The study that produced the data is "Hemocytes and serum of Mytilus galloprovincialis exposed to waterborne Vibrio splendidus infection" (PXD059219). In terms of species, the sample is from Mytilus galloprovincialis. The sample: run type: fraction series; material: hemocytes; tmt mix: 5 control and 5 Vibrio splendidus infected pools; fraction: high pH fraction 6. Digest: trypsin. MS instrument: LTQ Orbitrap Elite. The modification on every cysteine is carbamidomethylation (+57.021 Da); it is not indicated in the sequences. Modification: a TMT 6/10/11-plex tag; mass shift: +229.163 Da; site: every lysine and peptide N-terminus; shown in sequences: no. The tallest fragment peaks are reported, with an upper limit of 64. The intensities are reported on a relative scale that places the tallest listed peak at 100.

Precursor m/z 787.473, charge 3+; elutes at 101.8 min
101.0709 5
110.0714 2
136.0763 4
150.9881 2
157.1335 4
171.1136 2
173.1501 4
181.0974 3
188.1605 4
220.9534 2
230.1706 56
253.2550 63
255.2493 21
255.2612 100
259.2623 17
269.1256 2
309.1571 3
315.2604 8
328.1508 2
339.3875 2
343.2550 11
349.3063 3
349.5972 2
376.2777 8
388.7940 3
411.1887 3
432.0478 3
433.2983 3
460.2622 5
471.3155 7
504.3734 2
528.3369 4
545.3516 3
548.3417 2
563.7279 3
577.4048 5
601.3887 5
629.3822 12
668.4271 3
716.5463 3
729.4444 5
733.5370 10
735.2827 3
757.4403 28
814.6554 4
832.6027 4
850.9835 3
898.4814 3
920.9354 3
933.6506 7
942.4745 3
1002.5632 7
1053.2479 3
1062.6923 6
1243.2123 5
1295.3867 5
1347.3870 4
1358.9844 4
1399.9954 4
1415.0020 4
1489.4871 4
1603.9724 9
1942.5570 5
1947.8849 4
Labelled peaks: 376.2777 -> y(1) +K | 733.5370 -> y(2) +K | 832.6027 -> y(3) +V | 933.6506 -> y(4) +T | 1062.6923 -> y(5) +E | 1603.9724 -> y(10) | 343.2550 -> b(1) +L | 471.3155 -> b(2) +Q | 528.3369 -> b(3) +G | 629.3822 -> b(4) +T | 757.4403 -> b(5) +Q | 315.2604 -> a(1) | 601.3887 -> a(4) | 729.4444 -> a(5) | 328.1508 -> internal-PTE | 101.0709 -> Imm-Q | 230.1706 -> whole tag
Best candidate: LQGTQPTETLETVKK
Reliability: 99%
Modifications: only the fixed ones
Formula: C96[13C]12H185N22[15N]3O32
Calculated mass: 2359.3931 Da
Bonds covered: 10 of 14
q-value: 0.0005
Taxon: Mytilus galloprovincialis
Observed mass: 2359.397 Da